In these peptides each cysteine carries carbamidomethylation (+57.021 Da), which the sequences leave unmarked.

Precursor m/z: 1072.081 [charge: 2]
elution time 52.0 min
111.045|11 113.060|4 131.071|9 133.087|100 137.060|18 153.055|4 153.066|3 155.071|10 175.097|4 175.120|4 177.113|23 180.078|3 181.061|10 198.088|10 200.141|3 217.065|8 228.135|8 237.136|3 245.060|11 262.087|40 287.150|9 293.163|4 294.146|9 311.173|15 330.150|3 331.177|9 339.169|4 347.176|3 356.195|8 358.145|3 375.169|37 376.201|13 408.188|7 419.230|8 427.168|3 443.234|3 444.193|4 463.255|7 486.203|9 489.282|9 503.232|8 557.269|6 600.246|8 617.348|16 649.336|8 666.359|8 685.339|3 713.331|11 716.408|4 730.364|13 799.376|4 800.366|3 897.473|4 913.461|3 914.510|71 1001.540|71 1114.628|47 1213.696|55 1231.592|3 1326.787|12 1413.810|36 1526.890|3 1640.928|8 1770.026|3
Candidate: M[Oxidation]NIQNISIVLSPTVQISNR
P(correct): 99%
Mods: oxidation on M1
Formula: C91H159N27O30S
Bonds covered: 15 of 18
Protein match: RalA-binding protein 1 (RALBP1, Q15311)
Protein positions: 337-355
Order not fixed by the main ion series: M1-N2, P12-T13, S17-N18
Matched peaks:
m/z 175.120: y1
m/z 198.088: b2-CH4SO
m/z 200.141: int. NI-CO
m/z 228.135: int. NI
m/z 245.060: b2-NH3
m/z 262.087: b2
m/z 311.173: b3-CH4SO
m/z 347.176: a3
m/z 356.195: int. NIQ
m/z 358.145: b3-NH3
m/z 375.169: b3
m/z 376.201: y3
m/z 486.203: b4-NH3
m/z 489.282: y4
m/z 503.232: b4
m/z 600.246: b5-NH3
m/z 617.348: y5
m/z 666.359: b6-CH4SO
m/z 713.331: b6-NH3
m/z 716.408: y6
m/z 730.364: b6
m/z 799.376: b7-H2O
m/z 800.366: b7-NH3
m/z 897.473: y8-NH3
m/z 913.461: b8-NH3
m/z 914.510: y8
m/z 1001.540: y9
m/z 1114.628: y10
m/z 1213.696: y11
m/z 1326.787: y12
m/z 1413.810: y13
m/z 1526.890: y14
m/z 1640.928: y15

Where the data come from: Sample source (organism): Homo sapiens. Cleavage enzyme: trypsin. Ions fragmented via HCD.